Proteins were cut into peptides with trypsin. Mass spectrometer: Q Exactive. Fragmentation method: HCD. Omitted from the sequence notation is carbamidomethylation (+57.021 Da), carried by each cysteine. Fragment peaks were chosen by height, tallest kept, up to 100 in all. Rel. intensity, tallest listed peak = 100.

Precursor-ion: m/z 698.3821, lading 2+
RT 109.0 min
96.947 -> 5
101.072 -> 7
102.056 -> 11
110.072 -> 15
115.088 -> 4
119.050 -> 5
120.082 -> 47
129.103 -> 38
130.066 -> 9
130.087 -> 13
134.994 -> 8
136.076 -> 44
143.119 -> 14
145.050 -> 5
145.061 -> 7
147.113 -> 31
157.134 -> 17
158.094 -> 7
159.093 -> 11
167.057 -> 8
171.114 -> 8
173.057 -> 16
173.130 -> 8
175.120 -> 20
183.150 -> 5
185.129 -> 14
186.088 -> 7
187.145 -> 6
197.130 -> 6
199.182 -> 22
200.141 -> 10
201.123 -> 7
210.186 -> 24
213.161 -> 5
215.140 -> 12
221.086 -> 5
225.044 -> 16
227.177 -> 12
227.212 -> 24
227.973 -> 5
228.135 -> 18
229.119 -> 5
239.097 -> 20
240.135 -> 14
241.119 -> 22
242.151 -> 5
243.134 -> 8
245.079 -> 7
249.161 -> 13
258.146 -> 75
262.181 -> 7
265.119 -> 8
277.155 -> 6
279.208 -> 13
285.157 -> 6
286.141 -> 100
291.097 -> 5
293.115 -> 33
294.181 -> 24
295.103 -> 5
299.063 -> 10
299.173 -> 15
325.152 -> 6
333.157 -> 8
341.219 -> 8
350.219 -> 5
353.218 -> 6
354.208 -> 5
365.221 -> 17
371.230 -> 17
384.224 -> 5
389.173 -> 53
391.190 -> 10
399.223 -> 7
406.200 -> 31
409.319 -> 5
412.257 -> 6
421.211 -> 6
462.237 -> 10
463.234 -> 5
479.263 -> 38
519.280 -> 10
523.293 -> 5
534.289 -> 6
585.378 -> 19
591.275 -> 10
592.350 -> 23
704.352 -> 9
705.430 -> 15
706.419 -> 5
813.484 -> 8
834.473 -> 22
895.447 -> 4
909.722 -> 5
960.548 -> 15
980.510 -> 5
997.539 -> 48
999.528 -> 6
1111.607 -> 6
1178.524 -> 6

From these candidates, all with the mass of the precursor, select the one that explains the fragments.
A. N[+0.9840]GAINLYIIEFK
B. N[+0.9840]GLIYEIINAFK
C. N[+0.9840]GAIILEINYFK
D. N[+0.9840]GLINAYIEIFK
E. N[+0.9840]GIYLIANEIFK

Option B: N[+0.9840]GLIYEIINAFK. How many b and y ions match? 3 for A, 12 for B, 3 for C, 6 for D and 5 for E.

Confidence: almost certain
Peaks accounted for:
102.056  immonium E
120.082  immonium F
129.103  y1-H2O
130.087  y1-NH3
136.076  immonium Y
145.061  a2
147.113  y1
173.057  b2
258.146  a3
277.155  y2-NH3
286.141  b3
294.181  y2
299.173  internal INA
333.157  internal NAF
341.219  internal IIN
353.218  y6++
365.221  y3
371.230  a4
399.223  b4
406.200  internal IYE
412.257  internal IINA
462.237  y4-NH3
479.263  y4
519.280  internal LIYE
592.350  y5
705.430  y6
834.473  y7
980.510  y8-NH3
997.539  y8